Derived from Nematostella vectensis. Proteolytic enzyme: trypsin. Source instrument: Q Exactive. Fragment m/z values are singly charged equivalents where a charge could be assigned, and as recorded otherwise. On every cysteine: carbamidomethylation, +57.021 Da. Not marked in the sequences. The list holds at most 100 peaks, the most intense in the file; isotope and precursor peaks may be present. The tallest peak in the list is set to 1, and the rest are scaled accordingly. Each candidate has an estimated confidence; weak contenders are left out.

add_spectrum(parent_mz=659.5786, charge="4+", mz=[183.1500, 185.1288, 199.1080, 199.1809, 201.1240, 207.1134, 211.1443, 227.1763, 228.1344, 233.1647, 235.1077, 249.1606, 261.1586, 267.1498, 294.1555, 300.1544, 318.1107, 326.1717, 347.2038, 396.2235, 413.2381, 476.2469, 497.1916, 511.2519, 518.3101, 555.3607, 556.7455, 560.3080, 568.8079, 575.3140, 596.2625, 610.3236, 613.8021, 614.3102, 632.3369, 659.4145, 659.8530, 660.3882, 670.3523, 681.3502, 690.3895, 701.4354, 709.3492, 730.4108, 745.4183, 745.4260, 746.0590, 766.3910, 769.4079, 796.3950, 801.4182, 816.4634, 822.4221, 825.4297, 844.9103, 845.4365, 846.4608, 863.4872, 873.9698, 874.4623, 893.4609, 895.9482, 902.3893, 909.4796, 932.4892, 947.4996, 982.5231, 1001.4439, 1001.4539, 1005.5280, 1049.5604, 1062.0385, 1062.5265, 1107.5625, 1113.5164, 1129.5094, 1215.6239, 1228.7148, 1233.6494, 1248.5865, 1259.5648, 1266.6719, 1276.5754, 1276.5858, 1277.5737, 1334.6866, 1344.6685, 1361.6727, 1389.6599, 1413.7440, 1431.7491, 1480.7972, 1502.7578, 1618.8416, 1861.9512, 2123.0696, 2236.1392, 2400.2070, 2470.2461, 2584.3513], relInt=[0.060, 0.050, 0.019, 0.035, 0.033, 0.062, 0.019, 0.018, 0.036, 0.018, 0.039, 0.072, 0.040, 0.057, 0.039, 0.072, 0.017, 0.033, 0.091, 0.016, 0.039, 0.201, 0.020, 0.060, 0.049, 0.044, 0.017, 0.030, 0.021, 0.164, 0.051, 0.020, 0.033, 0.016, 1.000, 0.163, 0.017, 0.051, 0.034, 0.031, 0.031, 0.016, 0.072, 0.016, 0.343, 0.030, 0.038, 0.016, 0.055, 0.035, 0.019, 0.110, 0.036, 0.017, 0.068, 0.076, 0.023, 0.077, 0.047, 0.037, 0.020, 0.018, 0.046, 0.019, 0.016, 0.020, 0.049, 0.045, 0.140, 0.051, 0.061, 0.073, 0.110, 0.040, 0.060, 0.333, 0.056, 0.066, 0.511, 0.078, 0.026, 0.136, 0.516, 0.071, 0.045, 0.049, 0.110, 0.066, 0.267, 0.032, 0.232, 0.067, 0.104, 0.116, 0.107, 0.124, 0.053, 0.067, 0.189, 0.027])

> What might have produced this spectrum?
YICEHQAVQFLLADMAIGVETAR [secure]

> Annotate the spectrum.
185.1288 internal-LA | 199.1809 internal-LL-CO | 227.1763 internal-LL | 228.1344 internal-VQ | 233.1647 internal-FL-CO | 249.1606 a2 | 261.1586 internal-FL | 300.1544 internal-LAD | 318.1107 internal-ADM | 347.2038 y3 | 413.2381 internal-LLAD | 476.2469 y4 | 556.7455 b9-NH3^2+ | 575.3140 y5 | 632.3369 y6 | 745.4183 y7 | 816.4634 y8 | 844.9103 b14^2+ | 902.3893 b7 | 947.4996 y9 | 1001.4539 b8 | 1062.5265 y10 | 1129.5094 b9 | 1248.5865 a10 | 1259.5648 b10-NH3 | 1276.5754 b10 | 1277.5737 b10 13C | 1361.6727 a11 | 1389.6599 b11 | 1502.7578 b12

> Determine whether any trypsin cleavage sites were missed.
Count: 0.

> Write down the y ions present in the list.
y3, y4, y5, y6, y7, y8, y9 and y10.